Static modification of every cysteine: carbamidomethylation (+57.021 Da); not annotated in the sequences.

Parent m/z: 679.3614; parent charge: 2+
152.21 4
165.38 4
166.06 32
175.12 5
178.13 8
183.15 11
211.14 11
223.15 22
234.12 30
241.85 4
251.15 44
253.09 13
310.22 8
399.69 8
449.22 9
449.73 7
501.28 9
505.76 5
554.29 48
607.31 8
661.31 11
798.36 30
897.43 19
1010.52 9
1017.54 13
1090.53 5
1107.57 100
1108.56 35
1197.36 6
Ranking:
* LHPIVHCPTQR [almost certain]
Mods: only the fixed ones
Chemical formula: C59H96N20O15S
Calculated mass: 1356.7085 Da
Share of listed intensity explained: 68%
Bond coverage: 7 of 10
Precursor neutral mass: 1356.708 Da
Stretches of unproven order: L1-H2, P8-Q10
Marked peaks:
152.21 4 ?
165.38 4 ?
166.06 32 ?
175.12 5 y(1)
178.13 8 ?
183.15 11 int PI-CO
211.14 11 int PI
223.15 22 a(2)
234.12 30 ?
241.85 4 ?
251.15 44 b(2)
253.09 13 ?
310.22 8 ?
399.69 8 y(6)^2
449.22 9 y(7)^2
449.73 7 ?
501.28 9 y(4)
505.76 5 y(8)^2
554.29 48 y(9)^2
607.31 8 int PIVHC
661.31 11 y(5)
798.36 30 y(6)
897.43 19 y(7)
1010.52 9 y(8)
1017.54 13 ?
1090.53 5 y(9)-NH3
1107.57 100 y(9)
1108.56 35 ?
1197.36 6 ?

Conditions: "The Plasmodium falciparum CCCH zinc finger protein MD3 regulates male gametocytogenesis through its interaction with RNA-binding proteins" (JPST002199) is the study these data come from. Recorded for this sample: organism: Plasmodium falciparum. Proteolysis: trypsin. The spectra were recorded with HCD fragmentation.